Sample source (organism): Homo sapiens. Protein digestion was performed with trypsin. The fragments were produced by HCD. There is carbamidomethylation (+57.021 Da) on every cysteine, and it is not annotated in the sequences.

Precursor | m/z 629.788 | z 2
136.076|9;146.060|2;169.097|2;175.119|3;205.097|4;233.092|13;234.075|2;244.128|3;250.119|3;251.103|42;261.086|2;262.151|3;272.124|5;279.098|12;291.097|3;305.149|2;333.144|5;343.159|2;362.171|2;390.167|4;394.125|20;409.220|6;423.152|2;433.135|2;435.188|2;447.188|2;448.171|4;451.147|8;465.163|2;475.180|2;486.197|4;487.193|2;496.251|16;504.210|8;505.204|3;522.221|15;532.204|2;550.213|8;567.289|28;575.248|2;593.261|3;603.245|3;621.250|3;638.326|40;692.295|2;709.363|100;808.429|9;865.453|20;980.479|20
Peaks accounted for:
| m/z | ion |
|---|---|
| 136.076 | imm. Y |
| 175.119 | y1 |
| 251.103 | a2 |
| 261.086 | b2-H2O |
| 262.151 | y2 |
| 272.124 | internal DGV |
| 279.098 | b2 |
| 343.159 | internal DGVA |
| 394.125 | b3 |
| 409.220 | y3 |
| 423.152 | a4 |
| 433.135 | b4-H2O |
| 435.188 | internal YDGV |
| 451.147 | b4 |
| 496.251 | y4 |
| 522.221 | a5 |
| 532.204 | b5-H2O |
| 550.213 | b5 |
| 567.289 | y5 |
| 593.261 | a6 |
| 603.245 | b6-H2O |
| 621.250 | b6 |
| 638.326 | y6 |
| 692.295 | b7 |
| 709.363 | y7 |
| 808.429 | y8 |
| 865.453 | y9 |
| 980.479 | y10 |
Likeliest peptide: N[Deamidated]YDGVAAASFSR [0.99]
Elemental formula: C54H79N15O20 | Bonds covered: 10 of 11 | Source protein: Thyrotropin-releasing hormone-degrading ectoenzyme (TRHDE, Q9UKU6) | Position in protein: 1029-1040 | Measured neutral mass: 1257.561 Da